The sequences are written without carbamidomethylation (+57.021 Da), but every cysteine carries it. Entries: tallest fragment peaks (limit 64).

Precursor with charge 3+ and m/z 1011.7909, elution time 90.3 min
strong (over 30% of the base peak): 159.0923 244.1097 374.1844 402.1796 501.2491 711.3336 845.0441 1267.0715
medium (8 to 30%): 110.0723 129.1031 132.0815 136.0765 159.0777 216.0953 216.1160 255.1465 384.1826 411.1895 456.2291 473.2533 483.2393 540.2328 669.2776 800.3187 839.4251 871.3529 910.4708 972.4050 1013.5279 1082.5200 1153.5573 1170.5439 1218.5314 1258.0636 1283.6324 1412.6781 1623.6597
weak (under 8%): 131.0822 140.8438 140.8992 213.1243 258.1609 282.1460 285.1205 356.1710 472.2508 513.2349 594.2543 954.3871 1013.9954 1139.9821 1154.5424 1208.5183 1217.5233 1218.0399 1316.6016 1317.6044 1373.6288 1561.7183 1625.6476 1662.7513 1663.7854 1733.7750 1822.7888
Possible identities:
* SAGWVPPSEEEMATSTGYAGDAKPTEEHV, 99%
Elemental formula: C130H193N33O49S
Calculated monoisotopic mass: 3032.3346 Da
Cleavages seen: 18 of 28
Precursor neutral mass: 3032.351 Da
Stretches of unproven order: S1-A2, P7-M12, S15-T16, G20-D21, P24-T25, H28-V29
Fragment ions:
* 110.0723 = imm(H)
* 131.0822 = a2
* 136.0765 = imm(Y)
* 159.0777 = b2
* 159.0923 = imm(W)
* 216.0953 = b3
* 216.1160 = internal GW-CO
* 244.1097 = internal GW
* 255.1465 = y2
* 282.1460 = internal PPS
* 356.1710 = y6²⁺
* 374.1844 = a4
* 384.1826 = y3
* 402.1796 = b4
* 411.1895 = internal PPSE
* 473.2533 = a5
* 483.2393 = b5-H2O
* 501.2491 = b5
* 513.2349 = y4
* 540.2328 = internal PPSEE
* 594.2543 = internal PTEEH
* 669.2776 = internal PPSEEE
* 711.3336 = y6
* 839.4251 = y7
* 910.4708 = y8
* 1082.5200 = y10
* 1153.5573 = y11
* 1218.5314 = y23²⁺
* 1258.0636 = y24-H2O²⁺
* 1267.0715 = y24²⁺
* 1316.6016 = y12
* 1317.6044 = y12 isotope
* 1373.6288 = y13
* 1561.7183 = y15
* 1662.7513 = y16
* 1733.7750 = y17

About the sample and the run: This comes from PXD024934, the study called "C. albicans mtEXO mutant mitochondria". Species of origin: Candida albicans. Recorded for this sample: material: isolated mitochondria; extract: FASP trypsin digest. The sample was digested using trypsin. Run on LTQ Orbitrap Elite, fragmented with HCD.